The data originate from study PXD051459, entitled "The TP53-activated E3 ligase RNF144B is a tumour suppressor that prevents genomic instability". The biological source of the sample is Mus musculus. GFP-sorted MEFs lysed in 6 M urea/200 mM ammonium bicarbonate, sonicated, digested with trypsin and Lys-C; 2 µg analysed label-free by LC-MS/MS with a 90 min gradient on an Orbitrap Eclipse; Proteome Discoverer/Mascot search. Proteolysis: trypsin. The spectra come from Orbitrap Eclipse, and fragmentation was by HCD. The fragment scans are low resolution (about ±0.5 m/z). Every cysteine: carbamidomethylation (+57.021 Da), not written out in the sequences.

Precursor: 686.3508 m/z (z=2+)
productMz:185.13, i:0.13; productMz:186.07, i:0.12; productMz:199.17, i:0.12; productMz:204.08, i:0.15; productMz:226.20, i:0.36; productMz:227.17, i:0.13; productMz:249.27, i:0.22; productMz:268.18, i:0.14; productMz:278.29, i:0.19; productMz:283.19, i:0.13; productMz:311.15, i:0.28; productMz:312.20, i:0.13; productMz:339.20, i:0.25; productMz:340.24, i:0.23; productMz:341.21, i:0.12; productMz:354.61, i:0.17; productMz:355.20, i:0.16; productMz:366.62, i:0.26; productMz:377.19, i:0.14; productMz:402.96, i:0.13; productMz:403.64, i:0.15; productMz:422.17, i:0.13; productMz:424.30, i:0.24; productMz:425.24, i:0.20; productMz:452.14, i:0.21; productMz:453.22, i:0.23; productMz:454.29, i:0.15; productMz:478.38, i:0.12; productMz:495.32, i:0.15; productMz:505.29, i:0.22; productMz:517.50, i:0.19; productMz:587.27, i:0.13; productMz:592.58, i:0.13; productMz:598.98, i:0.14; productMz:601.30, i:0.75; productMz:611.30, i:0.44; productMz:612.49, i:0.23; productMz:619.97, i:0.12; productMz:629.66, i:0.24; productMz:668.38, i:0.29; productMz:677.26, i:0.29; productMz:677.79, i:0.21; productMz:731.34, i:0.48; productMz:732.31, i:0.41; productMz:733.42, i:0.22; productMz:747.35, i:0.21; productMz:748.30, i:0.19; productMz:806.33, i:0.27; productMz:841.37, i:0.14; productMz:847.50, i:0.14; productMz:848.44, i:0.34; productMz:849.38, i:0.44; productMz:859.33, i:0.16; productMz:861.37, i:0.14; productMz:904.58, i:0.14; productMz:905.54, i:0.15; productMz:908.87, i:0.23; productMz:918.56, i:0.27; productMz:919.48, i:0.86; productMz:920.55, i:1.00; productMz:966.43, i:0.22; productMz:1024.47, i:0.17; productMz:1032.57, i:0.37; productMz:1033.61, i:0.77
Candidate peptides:
1. PQGGILADDMGLGK, 99%
Mods: none
Theoretical neutral mass: 1370.6864 Da
Cleavages seen: 7 of 13
Species: Mus musculus
Measured neutral mass: 1370.687 Da
Order not fixed by the main ion series: P1-Q2, A7-D9, M10-L12, G13-K14
Marked peaks: 204.08 y2 | 226.20 b2 | 283.19 b3 | 453.22 b5 | 505.29 y5 | 677.26 p-H2O 2+ | 806.33 y8 | 849.38 b9-H2O | 919.48 y9 | 1032.57 y10